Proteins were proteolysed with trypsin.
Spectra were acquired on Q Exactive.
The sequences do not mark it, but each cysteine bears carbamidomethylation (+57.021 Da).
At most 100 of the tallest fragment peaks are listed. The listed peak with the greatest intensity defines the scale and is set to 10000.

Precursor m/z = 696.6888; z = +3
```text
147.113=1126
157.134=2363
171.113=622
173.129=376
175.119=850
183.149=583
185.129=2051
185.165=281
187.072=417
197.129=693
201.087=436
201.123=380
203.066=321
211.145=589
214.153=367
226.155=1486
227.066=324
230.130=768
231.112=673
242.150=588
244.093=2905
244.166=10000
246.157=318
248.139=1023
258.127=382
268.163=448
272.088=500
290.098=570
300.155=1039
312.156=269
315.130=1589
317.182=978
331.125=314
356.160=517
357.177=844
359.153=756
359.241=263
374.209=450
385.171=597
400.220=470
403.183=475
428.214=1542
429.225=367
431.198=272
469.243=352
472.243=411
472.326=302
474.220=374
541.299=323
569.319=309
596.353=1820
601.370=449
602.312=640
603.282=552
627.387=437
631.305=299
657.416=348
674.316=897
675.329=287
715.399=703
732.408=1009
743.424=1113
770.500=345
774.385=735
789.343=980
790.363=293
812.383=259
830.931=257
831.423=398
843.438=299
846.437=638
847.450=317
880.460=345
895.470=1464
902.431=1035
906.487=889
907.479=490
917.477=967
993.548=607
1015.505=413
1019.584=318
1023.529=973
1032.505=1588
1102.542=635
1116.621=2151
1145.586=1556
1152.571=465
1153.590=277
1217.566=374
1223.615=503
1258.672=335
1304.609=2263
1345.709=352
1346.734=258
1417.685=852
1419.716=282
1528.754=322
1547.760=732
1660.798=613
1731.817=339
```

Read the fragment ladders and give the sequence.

Precursor neutral mass is 2087.045 Da (m/z 696.6888, charge state 3+).

The y ions, taken from the C-terminus, build up from water plus a proton (19.018):
y1 147.113: +128.095 = K
y2 244.166: +97.053 = P
y4 474.220: +230.054 = perhaps D + D
y5 602.312: +128.092 = K
y6 715.399: +113.087 = L/I
y7 846.437: +131.038 = M
y8 917.477: +71.040 = A
y9 1032.505: +115.028 = D
y10 1145.586: +113.081 = L/I
y11 1258.672: +113.086 = L/I
y12 1345.709: +87.037 = S
y14 1547.760: +202.051 = a mass that would fit D + S
Gap between the last y ion and the whole peptide (MH+): 540.29 = an unassigned stretch

b series, reading in from the N-terminus, initial value a proton (1.007):
b2 185.129: +184.122 = a mass that would fit A + L/I
b3 300.155: +115.026 = D
b4 428.214: +128.059 = Q
b5 541.299: +113.085 = L/I

The steps fix <184.122>DQL<202.051>SLLDAMLK<230.054>PK, where a mass stands for residues that they leave open. L is written for L/I.

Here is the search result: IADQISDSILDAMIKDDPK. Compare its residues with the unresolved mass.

184.122 = IA (calculated 184.121)
202.051 = SD (calculated 202.059)
230.054 = DD (calculated 230.054)
Total: 2087.046 Da calculated, 2087.045 Da from the precursor.

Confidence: very strong, 99%
What each peak is: [(147.113, "y1"), (244.166, "y2"), (474.220, "y4"), (602.312, "y5"), (715.399, "y6"), (846.437, "y7"), (917.477, "y8"), (1032.505, "y9"), (1145.586, "y10"), (1258.672, "y11"), (1345.709, "y12"), (1547.760, "y14"), (774.385, "y14++"), (830.931, "y15++"), (185.129, "b2"), (300.155, "b3"), (428.214, "b4"), (541.299, "b5"), (226.155, "y2-H2O"), (812.383, "b8-H2O"), (157.134, "a2"), (400.220, "a4"), (272.088, "internal-SDS-H2O"), (290.098, "internal-SDS"), (315.130, "internal-ADQ"), (357.177, "internal-DQI"), (359.153, "internal-KDD"), (403.183, "internal-ISDS"), (431.198, "internal-LDAM"), (472.243, "internal-IKDD")]